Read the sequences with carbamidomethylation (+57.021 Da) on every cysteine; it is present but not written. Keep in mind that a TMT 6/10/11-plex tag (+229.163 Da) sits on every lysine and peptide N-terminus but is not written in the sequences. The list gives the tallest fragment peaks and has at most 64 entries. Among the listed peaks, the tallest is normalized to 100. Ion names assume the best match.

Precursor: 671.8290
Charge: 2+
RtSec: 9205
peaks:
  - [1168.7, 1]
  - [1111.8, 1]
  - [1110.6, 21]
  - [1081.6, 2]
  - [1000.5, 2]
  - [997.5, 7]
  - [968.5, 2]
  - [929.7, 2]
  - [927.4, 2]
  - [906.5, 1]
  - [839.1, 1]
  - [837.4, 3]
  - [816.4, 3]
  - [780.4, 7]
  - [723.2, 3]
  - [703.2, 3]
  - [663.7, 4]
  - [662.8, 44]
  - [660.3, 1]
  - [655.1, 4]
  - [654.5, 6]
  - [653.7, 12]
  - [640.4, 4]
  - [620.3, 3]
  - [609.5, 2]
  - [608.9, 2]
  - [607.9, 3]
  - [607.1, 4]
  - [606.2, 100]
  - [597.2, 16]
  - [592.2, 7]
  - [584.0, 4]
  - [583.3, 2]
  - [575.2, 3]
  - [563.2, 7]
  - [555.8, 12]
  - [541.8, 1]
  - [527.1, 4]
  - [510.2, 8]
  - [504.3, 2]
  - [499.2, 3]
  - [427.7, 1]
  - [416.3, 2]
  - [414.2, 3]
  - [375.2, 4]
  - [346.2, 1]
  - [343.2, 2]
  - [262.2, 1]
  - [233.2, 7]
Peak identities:
- 233.2: y2 +TL
- 346.2: y3 +L
- 620.3: y6 +GGC
- 927.4: y8 +FC
- 723.2: b3 +WFC
- 837.4: b5 +GG
- 997.5: b6 +C
- 1110.6: b7 +L
- 662.8: prec-H2O²⁺
- 1111.8: b7+i
Proposed sequence: WFCGGCLTL
ID confidence: confident
Chemical formula: C58[13C]4H92N13[15N]O15S2; Calculated mass: 1341.6413 Da; Precursor mass error: +1.6 ppm; Intensity explained: 27%; Bonds covered: 5 of 8; Taxon: Paratrimastix pyriformis; Neutral mass: 1341.643 Da; Specificity: one end was not made by the enzyme; Order taken from the database: F2-C3, T8-L9

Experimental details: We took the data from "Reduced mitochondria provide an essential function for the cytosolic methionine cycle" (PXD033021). Organism of origin: Paratrimastix pyriformis. Conditions of this sample: material: cells; tmt channels: differential centrifugation subcellular fractions (LOPIT). The digest was prepared with trypsin. The spectra come from Orbitrap Fusion, and fragmentation was by CID. Fragments were measured at unit resolution, so match them within 0.5 m/z.